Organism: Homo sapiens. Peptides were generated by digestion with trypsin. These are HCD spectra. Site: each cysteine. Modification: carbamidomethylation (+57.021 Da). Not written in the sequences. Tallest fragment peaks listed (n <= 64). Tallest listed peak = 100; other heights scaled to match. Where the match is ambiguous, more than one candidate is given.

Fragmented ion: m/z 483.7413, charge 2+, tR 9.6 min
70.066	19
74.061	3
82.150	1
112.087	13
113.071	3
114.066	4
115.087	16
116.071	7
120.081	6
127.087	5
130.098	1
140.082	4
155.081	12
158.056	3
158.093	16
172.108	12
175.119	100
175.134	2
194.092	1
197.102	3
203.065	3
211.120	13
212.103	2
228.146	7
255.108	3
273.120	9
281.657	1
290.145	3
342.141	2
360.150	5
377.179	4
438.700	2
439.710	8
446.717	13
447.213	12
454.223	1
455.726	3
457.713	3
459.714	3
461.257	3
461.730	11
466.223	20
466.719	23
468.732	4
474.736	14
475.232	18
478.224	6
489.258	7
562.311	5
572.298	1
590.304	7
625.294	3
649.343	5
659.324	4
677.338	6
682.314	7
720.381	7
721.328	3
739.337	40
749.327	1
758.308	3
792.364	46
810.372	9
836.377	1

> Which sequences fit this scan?
- GR[+14.0157]GGFTSDR (99%)

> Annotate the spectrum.
74.061,immonium T
112.087,immonium R-NH3
120.081,immonium F
158.093,y1-NH3
175.119,y1
203.065,int SD
211.120,b2-NH3
228.146,b2
273.120,y2-NH3
290.145,y2
360.150,y3-NH3
377.179,y3
446.717,y8-NH3++
474.736,parent-H2O++
475.232,parent-NH3++
478.224,y4
489.258,b5
562.311,a6
572.298,b6-H2O
590.304,b6
625.294,y5
649.343,a7
659.324,b7-H2O
677.338,b7
682.314,y6
721.328,y7-H2O
739.337,y7
792.364,b8

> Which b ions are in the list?
b2, b5, b6, b7 and b8.

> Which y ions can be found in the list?
y1, y2, y3, y4, y5, y6 and y7.

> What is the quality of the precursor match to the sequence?
+0.2 ppm, based on a calculated m/z of 483.7412.

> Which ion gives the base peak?
The ion observed at m/z 175.119 is y1. It represents the last residue (R), charge 1+.